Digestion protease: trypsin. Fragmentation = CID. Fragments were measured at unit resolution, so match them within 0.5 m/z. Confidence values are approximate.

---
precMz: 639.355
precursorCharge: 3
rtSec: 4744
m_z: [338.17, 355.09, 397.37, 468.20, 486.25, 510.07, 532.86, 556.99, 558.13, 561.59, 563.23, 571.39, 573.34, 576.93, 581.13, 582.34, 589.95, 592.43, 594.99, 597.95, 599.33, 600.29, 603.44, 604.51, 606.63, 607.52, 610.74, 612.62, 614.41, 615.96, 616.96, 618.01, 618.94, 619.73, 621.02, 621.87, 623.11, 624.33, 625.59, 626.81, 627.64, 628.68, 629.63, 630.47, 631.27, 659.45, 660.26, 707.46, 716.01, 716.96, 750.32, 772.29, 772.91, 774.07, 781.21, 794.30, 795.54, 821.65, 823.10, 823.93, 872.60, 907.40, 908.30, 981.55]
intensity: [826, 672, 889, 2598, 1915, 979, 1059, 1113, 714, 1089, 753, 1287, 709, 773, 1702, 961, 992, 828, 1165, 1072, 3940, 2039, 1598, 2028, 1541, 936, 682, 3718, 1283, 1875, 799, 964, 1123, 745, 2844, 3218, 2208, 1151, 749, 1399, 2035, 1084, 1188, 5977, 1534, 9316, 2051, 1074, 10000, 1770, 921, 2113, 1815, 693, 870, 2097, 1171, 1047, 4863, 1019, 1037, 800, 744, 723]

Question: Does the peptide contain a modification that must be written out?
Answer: No, none to report.

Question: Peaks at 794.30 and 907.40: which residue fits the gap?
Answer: Gap: 113.10 | Match: leucine or isoleucine (L/I) | Residue mass: 113.08

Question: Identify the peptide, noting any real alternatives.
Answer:
#1 GDVTILPTLVINDVQYR | almost certain

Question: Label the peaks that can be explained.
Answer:
716.01 y12²⁺
659.45 y11²⁺
823.10 y14²⁺
599.33 b6
468.20 b5-H2O
794.30 y6
600.29 b6 13C
486.25 b5
618.94 b12²⁺
872.60 y15²⁺
338.17 y2
907.40 y7
610.74 y10²⁺
355.09 b4-H2O

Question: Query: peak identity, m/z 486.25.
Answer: Ion: b5. m/z: 486.25. Corresponds to the first 5 residues (GDVTI), charge 1+.

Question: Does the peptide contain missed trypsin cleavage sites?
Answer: Missed cleavages: none.

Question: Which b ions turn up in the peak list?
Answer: b5, b6 and b12.

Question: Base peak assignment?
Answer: The ion y12²⁺ accounts for m/z 716.01: the last 12 residues (LPTLVINDVQYR), charge 2+.